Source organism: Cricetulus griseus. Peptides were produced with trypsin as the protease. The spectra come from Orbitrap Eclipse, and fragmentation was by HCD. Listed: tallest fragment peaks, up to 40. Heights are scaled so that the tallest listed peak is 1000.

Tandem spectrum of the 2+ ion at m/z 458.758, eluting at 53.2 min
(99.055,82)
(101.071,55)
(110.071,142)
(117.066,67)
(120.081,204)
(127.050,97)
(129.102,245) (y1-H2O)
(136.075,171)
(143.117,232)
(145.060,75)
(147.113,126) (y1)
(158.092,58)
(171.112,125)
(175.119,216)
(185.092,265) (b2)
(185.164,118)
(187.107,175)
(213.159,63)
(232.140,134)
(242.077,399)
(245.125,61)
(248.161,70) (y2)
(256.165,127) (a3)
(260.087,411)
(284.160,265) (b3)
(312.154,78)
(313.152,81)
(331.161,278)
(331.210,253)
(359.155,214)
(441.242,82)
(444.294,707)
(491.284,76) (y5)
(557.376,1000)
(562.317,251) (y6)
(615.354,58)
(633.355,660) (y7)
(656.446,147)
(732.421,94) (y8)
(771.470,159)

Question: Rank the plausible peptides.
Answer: (ac)-AAVAATAATK
Match probability: 99%

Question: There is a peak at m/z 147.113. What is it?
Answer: m/z 147.113 is labelled y1, which refers to the last residue (K), charge 1+.

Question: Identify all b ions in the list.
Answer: b2 and b3.